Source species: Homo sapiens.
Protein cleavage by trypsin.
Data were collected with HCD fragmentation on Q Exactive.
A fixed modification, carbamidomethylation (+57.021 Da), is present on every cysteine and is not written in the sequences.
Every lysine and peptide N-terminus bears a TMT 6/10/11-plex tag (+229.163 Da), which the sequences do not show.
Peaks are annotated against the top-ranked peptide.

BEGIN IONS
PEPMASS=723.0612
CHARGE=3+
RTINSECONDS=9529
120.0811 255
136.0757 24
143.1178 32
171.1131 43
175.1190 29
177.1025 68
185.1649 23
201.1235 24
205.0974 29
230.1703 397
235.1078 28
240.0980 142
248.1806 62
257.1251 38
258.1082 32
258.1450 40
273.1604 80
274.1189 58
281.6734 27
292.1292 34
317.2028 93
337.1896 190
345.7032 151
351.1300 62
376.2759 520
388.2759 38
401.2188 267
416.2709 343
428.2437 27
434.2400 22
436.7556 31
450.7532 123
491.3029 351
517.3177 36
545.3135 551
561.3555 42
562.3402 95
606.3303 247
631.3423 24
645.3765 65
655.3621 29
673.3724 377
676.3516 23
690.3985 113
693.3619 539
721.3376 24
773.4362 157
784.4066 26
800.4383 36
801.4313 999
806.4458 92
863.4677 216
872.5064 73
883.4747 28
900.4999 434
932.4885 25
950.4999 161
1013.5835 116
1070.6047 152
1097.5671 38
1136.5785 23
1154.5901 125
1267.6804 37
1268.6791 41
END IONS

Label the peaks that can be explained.
y1 +K at 376.2759, y2 +D at 491.3029, y3 +D at 606.3303, y4 +S at 693.3619, y5 +L at 806.4458, y6 +G at 863.4677, y7 +S at 950.4999, y8 +F at 1097.5671, y9 +G at 1154.5901, y10 +I at 1267.6804, b1 +S at 317.2028, b2 +V at 416.2709, b3 +E at 545.3135, b4 +Q at 673.3724, b5 +Q at 801.4313, b6 +V at 900.4999, b7 +I at 1013.5835, b8 +G at 1070.6047, y7-H2O at 932.4885, y9-H2O at 1136.5785, b4-H2O at 655.3621, b5-NH3 at 784.4066, b6-NH3 at 883.4747, a2 at 388.2759, a3 at 517.3177, a4 at 645.3765, a5 at 773.4362, a6 at 872.5064, IG-CO internal at 143.1178, IG internal at 171.1131, GF-CO internal at 177.1025, LS internal at 201.1235, GF internal at 205.0974, FS internal at 235.1078, EQ-H2O internal at 240.0980, QQ internal at 257.1251, EQ internal at 258.1082, SGL internal at 258.1450, GFS-H2O internal at 274.1189, GFS internal at 292.1292, imm F at 120.0811, cleaved tag at 230.1703, y10 isotope at 1268.6791

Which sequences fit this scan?
SVEQQVIGFSGLSDDK [very high, 99%]